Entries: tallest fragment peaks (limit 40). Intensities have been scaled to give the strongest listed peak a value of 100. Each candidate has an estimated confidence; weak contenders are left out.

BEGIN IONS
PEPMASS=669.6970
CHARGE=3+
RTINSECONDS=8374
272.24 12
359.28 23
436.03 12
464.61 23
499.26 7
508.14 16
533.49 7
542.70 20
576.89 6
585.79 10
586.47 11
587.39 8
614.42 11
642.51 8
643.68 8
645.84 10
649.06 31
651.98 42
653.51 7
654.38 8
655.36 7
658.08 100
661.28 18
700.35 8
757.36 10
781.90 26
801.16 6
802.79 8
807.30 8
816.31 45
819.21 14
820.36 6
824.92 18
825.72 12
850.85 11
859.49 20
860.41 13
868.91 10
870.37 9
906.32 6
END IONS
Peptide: [+229.1629]-FPILGLGSSSGTNTSSPR [99%]
Explained intensity: 40% | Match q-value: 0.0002 | Order taken from the database: P2-L4, G7-S9, G11-T12, N13-T14, P17-R18
Matched peaks:
mz,ion
272.24,y2
359.28,y3
585.79,b10-H2O++
614.42,b11-H2O++
654.38,y14++
661.28,y6
700.35,b4
757.36,b5
781.90,b14++
816.31,y17++
819.21,y8
820.36,y8 M+1
824.92,b15++
859.49,b16-H2O++
868.91,b16++
870.37,b6
906.32,y9

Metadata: The sample under study is from Homo sapiens. Cleaved with trypsin. The spectra come from Orbitrap Fusion, and fragmentation was by CID. Expect fragment mass errors of up to 0.5 m/z.